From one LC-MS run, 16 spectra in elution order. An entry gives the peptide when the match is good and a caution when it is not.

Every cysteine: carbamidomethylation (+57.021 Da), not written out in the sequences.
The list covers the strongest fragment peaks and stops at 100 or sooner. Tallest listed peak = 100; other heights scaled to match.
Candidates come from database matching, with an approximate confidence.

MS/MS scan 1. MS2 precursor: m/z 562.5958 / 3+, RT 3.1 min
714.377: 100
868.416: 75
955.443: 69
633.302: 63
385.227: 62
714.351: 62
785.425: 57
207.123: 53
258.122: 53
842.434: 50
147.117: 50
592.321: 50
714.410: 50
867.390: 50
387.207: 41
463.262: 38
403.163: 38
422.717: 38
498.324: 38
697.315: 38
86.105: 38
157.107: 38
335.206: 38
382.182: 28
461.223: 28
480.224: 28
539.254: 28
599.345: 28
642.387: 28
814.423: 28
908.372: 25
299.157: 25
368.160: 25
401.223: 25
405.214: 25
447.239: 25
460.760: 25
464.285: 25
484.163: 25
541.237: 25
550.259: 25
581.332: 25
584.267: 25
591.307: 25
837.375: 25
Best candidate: LRDLTDAGM(+15.99)M(+15.99)DCKK
Match confidence: 90%
Lower-ranked matches: none in contention
PTMs: oxidation on M9 and oxidation on M10
Monoisotopic mass: 1684.7583 Da
Peak assignments: 550.259 y4, 599.345 b5, 714.377 b6, 785.425 b7, 842.434 b8, 633.302 y5-CH4SO, 581.332 b5-H2O

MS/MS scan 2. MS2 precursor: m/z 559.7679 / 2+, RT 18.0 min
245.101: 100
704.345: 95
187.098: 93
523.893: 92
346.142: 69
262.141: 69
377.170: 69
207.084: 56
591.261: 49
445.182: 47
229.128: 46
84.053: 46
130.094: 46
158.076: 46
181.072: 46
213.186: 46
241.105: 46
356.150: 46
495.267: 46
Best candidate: ADEVIVDDDK
Match confidence: 90%
Lower-ranked matches: none in contention
PTMs: none
Monoisotopic mass: 1117.5139 Da
Peak assignments: 262.141 y2, 377.170 y3, 591.261 y5, 704.345 y6

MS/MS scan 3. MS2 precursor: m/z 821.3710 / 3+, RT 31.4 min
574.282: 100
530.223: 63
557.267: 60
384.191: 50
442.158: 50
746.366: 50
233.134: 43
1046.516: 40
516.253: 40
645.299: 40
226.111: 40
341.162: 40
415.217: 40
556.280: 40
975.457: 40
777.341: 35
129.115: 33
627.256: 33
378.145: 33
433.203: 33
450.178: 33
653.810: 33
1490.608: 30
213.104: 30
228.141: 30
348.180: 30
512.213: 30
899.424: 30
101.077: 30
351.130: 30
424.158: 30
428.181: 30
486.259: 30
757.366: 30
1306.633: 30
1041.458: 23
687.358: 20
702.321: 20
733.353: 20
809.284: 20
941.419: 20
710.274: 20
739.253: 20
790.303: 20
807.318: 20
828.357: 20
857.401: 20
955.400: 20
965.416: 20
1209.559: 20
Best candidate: ETNNANEAQPSPYATQTAPENSK
Match confidence: 90%
Lower-ranked matches: none in contention
PTMs: none
Monoisotopic mass: 2461.0993 Da
Peak assignments: 574.282 y5, 746.366 y7, 975.457 y9, 1046.516 y10, 1209.559 y11, 1306.633 y12, 653.810 y12 2+, 530.223 b5, 556.280 y5-H2O, 557.267 y5-NH3, 857.401 y8-NH3, 645.299 y12-NH3 2+, 442.158 b4-NH3, 512.213 b5-H2O

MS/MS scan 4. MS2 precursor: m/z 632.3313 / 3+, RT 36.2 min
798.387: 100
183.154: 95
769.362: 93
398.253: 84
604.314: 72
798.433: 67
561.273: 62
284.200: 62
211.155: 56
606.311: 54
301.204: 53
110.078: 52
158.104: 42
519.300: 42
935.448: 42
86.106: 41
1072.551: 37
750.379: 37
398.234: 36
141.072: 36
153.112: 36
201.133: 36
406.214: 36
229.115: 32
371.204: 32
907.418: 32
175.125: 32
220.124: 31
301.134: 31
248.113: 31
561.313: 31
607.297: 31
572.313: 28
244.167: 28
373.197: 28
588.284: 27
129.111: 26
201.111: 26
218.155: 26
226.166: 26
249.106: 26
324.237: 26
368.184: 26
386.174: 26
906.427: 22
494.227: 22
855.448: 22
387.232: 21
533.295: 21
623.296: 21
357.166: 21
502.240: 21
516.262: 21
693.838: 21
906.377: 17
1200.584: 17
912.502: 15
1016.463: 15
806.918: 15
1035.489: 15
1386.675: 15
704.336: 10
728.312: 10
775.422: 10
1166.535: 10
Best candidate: NAPIISVQHHPESSPGPK
Match confidence: 99%
Lower-ranked matches: none in contention
PTMs: none
Monoisotopic mass: 1893.9697 Da
Peak assignments: 244.167 y2, 398.234 y4, 572.313 y6, 798.387 y8, 935.448 y9, 1200.584 y11, 1386.675 y13, 693.838 y13 2+, 750.379 y14 2+, 806.918 y15 2+, 855.448 y16 2+

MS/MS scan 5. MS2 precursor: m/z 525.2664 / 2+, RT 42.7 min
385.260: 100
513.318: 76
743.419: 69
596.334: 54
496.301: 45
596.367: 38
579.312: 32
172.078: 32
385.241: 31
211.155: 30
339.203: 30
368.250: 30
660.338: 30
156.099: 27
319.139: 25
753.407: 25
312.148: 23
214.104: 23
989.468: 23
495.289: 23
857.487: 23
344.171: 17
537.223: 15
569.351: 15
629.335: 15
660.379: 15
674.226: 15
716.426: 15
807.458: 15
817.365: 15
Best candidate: AGNFM(+15.99)QPLR
Match confidence: 90%
Lower-ranked matches: none in contention
PTMs: oxidation on M5
Monoisotopic mass: 1048.5124 Da
Peak assignments: 385.260 y3, 513.318 y4, 660.338 y5, 537.223 b5, 743.419 y6-CH4SO, 319.139 int(GNF), 339.203 int(QPL)

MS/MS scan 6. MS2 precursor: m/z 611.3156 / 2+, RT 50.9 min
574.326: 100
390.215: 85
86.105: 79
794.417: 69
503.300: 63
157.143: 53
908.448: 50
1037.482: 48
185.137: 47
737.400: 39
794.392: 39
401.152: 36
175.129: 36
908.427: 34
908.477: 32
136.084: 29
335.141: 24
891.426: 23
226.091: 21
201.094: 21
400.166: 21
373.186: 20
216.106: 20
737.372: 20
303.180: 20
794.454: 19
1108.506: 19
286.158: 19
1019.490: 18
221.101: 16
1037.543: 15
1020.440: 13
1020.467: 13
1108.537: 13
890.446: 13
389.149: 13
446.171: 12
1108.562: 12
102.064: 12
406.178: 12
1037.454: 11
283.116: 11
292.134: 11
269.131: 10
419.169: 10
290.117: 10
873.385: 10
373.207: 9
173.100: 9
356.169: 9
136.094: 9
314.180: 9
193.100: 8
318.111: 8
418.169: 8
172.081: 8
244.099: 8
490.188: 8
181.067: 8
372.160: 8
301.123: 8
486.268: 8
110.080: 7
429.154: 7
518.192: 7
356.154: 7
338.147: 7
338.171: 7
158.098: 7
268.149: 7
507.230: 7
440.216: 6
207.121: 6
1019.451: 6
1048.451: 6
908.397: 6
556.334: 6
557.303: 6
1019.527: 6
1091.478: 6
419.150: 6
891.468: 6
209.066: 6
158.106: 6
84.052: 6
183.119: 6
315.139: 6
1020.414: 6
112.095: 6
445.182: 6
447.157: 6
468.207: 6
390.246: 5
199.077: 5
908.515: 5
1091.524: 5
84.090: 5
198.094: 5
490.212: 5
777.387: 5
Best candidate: LAENGYAISQR
Match confidence: 99%
Lower-ranked matches: none in contention
PTMs: none
Monoisotopic mass: 1220.6149 Da
Peak assignments: 303.180 y2, 390.215 y3, 503.300 y4, 574.326 y5, 737.400 y6, 794.417 y7, 908.448 y8, 1037.482 y9, 1108.537 y10, 373.186 y3-NH3, 486.268 y4-NH3, 557.303 y5-NH3, 777.387 y7-NH3, 890.446 y8-H2O, 891.426 y8-NH3, 1019.490 y9-H2O, 1020.467 y9-NH3, 1091.524 y10-NH3, 468.207 b5-NH3

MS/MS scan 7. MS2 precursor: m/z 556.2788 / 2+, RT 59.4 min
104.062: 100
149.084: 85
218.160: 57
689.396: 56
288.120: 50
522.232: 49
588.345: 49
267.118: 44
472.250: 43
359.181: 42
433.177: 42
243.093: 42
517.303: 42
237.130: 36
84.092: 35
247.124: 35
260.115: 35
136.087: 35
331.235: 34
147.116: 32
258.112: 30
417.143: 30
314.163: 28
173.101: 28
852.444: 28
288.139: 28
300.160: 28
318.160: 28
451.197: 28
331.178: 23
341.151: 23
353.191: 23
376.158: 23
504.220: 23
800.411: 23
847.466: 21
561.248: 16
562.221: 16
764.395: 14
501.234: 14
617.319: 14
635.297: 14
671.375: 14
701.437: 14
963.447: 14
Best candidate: MQYTADAIAK
Match confidence: 99%
Lower-ranked matches: none in contention
PTMs: none
Monoisotopic mass: 1110.5379 Da
Peak assignments: 147.116 y1, 331.235 y3, 517.303 y5, 588.345 y6, 689.396 y7, 852.444 y8, 671.375 y7-H2O

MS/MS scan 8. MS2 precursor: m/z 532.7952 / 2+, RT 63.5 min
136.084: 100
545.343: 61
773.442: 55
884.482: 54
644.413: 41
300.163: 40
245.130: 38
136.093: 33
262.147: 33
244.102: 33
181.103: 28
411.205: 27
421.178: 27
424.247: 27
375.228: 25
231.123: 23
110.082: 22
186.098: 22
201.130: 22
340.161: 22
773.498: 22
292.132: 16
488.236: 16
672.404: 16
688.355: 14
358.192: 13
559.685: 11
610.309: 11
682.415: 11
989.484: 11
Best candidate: YQEVAVISR
Match confidence: 80%
Lower-ranked matches: YQEVAIVSR (20%)
More than one sequence is compatible with the scan.
Peak assignments, assuming the first: 262.147 y2, 375.228 y3, 545.343 y5, 644.413 y6, 773.442 y7, 292.132 b2, 421.178 b3, 884.482 y8-NH3

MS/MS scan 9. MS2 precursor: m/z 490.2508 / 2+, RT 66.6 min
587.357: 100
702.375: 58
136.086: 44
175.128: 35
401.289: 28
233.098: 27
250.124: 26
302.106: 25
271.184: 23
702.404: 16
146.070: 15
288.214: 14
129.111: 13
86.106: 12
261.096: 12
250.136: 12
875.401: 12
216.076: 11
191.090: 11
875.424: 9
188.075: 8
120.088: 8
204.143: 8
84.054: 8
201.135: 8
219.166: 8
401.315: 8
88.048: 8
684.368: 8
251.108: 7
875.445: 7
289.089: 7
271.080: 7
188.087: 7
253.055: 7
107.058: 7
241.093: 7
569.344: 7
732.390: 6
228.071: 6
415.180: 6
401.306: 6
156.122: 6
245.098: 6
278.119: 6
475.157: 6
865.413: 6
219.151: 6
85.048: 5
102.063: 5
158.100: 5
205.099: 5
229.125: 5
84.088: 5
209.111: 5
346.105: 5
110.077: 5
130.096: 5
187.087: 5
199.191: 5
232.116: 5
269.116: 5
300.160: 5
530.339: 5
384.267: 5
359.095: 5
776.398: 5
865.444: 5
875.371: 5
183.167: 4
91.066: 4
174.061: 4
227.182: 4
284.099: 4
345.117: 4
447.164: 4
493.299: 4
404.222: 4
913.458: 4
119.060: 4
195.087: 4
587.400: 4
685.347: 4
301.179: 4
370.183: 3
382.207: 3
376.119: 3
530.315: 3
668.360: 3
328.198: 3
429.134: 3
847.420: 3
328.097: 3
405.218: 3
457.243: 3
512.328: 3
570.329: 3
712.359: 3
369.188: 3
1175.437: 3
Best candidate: NYDGEILR
Match confidence: 99%
Lower-ranked matches: none in contention
PTMs: none
Monoisotopic mass: 978.4771 Da
Peak assignments: 401.289 y3, 530.339 y4, 587.357 y5, 702.375 y6, 865.444 y7, 278.119 b2, 384.267 y3-NH3, 512.328 y4-H2O, 569.344 y5-H2O, 570.329 y5-NH3, 684.368 y6-H2O, 685.347 y6-NH3, 847.420 y7-H2O, 376.119 b3-NH3, 250.124 a2

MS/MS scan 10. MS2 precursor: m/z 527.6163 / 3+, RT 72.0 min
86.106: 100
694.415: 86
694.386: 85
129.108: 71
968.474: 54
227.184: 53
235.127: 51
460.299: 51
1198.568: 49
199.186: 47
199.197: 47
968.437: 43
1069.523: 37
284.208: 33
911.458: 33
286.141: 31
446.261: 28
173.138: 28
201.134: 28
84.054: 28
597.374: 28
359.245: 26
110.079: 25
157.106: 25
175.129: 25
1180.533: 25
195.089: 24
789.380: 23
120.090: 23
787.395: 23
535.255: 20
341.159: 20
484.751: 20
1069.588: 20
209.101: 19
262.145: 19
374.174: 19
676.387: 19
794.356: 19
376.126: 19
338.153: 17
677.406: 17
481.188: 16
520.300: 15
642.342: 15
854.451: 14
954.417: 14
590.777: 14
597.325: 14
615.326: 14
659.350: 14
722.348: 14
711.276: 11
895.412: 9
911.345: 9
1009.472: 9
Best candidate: IIGVETGGCPHTAIR
Match confidence: 90%
Lower-ranked matches: none in contention
PTMs: only the fixed ones
Monoisotopic mass: 1579.8141 Da
Peak assignments: 359.245 y3, 694.386 y6, 911.458 y8, 968.474 y9, 1069.523 y10, 535.255 y10 2+, 1198.568 y11, 676.387 y6-H2O, 1180.533 y11-H2O, 590.777 y11-H2O 2+, 286.141 int(GVE)

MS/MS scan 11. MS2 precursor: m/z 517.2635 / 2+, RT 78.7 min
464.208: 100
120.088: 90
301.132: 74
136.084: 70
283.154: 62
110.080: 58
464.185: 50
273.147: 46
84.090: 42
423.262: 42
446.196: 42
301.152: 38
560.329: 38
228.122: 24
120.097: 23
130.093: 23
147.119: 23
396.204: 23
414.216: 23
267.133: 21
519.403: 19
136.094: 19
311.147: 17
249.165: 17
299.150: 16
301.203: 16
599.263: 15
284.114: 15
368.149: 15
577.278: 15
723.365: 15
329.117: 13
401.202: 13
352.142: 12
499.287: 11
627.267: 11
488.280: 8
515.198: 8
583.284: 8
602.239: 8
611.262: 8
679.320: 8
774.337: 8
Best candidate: FYYHYIK
Match confidence: 85%
Lower-ranked matches: none in contention
PTMs: none
Monoisotopic mass: 1032.5069 Da
Peak assignments: 423.262 y3, 560.329 y4, 611.262 b4, 774.337 b5

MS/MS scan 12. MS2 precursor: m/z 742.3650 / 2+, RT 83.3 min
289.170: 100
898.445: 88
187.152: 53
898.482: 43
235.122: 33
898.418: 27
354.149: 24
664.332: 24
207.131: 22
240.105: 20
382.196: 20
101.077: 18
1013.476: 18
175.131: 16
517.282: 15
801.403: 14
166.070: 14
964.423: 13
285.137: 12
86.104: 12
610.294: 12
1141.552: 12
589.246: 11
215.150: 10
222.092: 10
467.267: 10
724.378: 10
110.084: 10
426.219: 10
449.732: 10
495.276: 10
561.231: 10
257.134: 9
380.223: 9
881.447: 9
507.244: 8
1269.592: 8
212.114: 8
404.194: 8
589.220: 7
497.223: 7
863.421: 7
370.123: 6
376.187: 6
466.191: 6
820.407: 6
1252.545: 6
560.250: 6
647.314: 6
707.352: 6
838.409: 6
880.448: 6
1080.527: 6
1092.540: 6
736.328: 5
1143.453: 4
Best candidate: TIQQDPHFLDNR
Match confidence: 99%
Lower-ranked matches: none in contention
PTMs: none
Monoisotopic mass: 1482.7215 Da
Peak assignments: 404.194 y3, 517.282 y4, 664.332 y5, 801.403 y6, 898.445 y7, 449.732 y7 2+, 1013.476 y8, 507.244 y8 2+, 1141.552 y9, 1269.592 y10, 820.407 b7, 1080.527 b9, 647.314 y5-NH3, 880.448 y7-H2O, 376.187 int(FLD), 495.276 int(PHFL)

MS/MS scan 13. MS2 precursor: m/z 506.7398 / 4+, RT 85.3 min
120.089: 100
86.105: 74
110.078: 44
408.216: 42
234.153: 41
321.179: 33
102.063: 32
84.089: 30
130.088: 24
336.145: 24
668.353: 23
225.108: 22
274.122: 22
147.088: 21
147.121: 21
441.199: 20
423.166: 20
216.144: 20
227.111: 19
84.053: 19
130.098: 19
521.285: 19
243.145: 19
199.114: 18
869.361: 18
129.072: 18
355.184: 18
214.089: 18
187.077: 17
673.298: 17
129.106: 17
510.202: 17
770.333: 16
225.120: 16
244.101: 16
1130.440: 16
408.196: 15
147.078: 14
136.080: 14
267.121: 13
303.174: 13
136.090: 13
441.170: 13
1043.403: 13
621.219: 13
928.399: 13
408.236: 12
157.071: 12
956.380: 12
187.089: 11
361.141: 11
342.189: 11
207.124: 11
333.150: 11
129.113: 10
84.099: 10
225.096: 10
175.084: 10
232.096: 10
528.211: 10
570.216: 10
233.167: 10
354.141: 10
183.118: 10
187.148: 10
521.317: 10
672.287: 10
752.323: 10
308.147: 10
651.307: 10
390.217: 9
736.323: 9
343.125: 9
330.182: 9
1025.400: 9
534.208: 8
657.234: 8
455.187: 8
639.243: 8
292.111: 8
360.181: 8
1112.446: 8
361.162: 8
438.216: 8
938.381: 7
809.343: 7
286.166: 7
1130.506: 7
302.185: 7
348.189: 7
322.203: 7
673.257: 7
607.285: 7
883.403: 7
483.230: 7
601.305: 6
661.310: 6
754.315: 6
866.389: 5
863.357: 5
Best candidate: SSGELESHTDSPEFISSSK
Match confidence: 90%
Lower-ranked matches: none in contention
PTMs: none
Monoisotopic mass: 2022.9018 Da
Peak assignments: 321.179 y3, 408.216 y4, 521.285 y5, 668.353 y6, 232.096 b3, 361.141 b4, 928.399 b9, 1130.440 b11, 752.323 b14 2+, 130.088 y1-NH3, 303.174 y3-H2O, 343.125 b4-H2O, 672.287 b7-H2O, 809.343 b8-H2O, 1025.400 b10-H2O, 1112.446 b11-H2O, 147.078 a2

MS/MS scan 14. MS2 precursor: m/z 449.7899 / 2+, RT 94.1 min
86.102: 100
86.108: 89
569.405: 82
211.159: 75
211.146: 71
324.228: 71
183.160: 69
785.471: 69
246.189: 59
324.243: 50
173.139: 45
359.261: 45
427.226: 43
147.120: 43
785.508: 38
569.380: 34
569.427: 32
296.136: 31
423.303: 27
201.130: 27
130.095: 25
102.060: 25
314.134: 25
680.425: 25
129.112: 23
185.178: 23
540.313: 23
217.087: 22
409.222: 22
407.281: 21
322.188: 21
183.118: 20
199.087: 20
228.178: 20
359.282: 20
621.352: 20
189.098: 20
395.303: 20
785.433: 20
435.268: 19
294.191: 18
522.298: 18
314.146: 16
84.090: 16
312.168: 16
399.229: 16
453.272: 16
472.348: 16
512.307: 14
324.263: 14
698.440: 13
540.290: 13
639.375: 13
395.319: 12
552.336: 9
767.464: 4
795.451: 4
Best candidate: LSEPILVK
Match confidence: 99%
Lower-ranked matches: none in contention
PTMs: none
Monoisotopic mass: 897.5535 Da
Peak assignments: 359.261 y3, 472.348 y4, 569.405 y5, 698.440 y6, 785.471 y7, 427.226 b4, 540.313 b5, 680.425 y6-H2O, 767.464 y7-H2O, 522.298 b5-H2O, 512.307 a5

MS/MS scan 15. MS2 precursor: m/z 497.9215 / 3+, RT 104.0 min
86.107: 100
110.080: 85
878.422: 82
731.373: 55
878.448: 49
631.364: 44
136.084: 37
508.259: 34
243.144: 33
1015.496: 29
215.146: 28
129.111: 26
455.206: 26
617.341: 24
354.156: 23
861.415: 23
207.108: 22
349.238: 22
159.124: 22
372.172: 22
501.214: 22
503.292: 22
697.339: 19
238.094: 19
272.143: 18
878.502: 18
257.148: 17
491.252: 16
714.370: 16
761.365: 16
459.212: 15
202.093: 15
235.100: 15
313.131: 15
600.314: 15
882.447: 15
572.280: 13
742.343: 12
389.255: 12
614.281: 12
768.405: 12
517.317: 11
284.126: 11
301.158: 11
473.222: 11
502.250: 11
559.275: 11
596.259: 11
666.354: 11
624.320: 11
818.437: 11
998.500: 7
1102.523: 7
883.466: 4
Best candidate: LEAYHFNNTLNR
Match confidence: 90%
Lower-ranked matches: none in contention
PTMs: none
Monoisotopic mass: 1490.7266 Da
Peak assignments: 503.292 y4, 617.341 y5, 731.373 y6, 878.448 y7, 1015.496 y8, 508.259 y8 2+, 614.281 b5, 761.365 b6, 243.144 y4-H2O 2+, 600.314 y5-NH3, 861.415 y7-NH3, 998.500 y8-NH3, 372.172 b6-H2O 2+

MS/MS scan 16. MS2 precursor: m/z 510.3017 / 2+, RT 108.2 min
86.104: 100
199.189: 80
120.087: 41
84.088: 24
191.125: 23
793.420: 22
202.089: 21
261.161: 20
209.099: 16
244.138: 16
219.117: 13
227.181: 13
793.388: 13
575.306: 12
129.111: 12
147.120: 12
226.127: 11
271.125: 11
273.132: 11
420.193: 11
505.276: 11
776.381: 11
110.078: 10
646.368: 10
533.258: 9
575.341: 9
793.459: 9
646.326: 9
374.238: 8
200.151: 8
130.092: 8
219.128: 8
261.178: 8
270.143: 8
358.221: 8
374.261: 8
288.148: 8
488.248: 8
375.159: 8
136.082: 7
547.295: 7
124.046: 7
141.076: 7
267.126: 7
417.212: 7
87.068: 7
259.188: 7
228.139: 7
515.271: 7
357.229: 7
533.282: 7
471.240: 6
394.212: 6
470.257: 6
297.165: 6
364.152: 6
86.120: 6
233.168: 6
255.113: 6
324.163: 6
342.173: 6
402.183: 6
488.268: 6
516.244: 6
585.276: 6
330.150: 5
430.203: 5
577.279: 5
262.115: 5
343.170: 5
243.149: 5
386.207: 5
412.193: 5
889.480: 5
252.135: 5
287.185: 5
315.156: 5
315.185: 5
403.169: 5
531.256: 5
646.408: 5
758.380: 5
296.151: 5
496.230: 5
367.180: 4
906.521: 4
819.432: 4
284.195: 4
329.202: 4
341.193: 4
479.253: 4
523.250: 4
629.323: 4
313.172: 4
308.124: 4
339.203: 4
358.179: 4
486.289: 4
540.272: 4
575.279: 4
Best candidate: IIFASNLNK
Match confidence: 90%
Lower-ranked matches: none in contention
PTMs: none
Monoisotopic mass: 1018.5811 Da
Peak assignments: 261.161 y2, 575.306 y5, 793.420 y7, 906.521 y8, 227.181 b2, 374.238 b3, 646.368 b6, 243.149 y2-H2O, 776.381 y7-NH3, 889.480 y8-NH3, 629.323 b6-NH3

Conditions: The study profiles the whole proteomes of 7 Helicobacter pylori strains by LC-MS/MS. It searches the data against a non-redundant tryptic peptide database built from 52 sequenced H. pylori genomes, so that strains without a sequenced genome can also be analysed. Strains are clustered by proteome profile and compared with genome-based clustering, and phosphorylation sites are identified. The sample: organism: Helicobacter pylori. Protease for the digest: trypsin.